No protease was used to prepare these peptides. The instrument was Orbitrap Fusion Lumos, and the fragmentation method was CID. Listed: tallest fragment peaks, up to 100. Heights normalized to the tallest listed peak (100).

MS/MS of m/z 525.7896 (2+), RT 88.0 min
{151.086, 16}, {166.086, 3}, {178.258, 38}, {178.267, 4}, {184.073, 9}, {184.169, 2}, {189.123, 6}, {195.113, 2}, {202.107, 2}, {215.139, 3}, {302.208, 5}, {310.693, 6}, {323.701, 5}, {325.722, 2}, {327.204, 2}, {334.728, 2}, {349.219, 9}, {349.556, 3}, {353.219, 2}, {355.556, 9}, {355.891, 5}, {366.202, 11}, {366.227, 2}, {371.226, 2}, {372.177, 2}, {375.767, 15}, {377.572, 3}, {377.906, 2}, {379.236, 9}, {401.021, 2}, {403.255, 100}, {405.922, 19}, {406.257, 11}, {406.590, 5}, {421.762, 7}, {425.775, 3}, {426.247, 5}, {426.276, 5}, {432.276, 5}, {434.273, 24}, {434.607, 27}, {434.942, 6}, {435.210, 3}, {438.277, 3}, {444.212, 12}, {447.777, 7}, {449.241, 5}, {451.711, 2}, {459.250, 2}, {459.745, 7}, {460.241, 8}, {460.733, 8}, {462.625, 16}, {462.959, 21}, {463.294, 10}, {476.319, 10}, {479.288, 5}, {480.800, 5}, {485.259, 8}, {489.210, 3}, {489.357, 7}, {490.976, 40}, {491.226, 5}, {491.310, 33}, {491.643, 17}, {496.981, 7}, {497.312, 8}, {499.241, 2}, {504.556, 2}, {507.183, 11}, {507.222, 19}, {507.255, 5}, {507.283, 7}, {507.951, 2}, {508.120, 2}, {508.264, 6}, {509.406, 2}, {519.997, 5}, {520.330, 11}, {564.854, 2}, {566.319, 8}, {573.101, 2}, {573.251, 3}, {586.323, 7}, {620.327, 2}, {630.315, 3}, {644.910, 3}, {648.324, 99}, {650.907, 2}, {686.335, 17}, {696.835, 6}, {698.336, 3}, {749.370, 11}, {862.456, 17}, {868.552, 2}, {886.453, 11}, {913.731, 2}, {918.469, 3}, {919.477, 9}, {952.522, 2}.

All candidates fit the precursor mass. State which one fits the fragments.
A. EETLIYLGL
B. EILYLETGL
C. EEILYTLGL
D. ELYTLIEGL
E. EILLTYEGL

C
Counting the matched b and y ions gives 5 for A, 3 for B, 10 for C, 4 for D and 3 for E.

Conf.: very strong, 99%
Interpreted peaks: 189.123 y2; 302.208 y3; 372.177 b3; 403.255 y4; 485.259 b4; 566.319 y5; 620.327 a5; 630.315 b5-H2O; 648.324 b5; 749.370 b6; 862.456 b7; 919.477 b8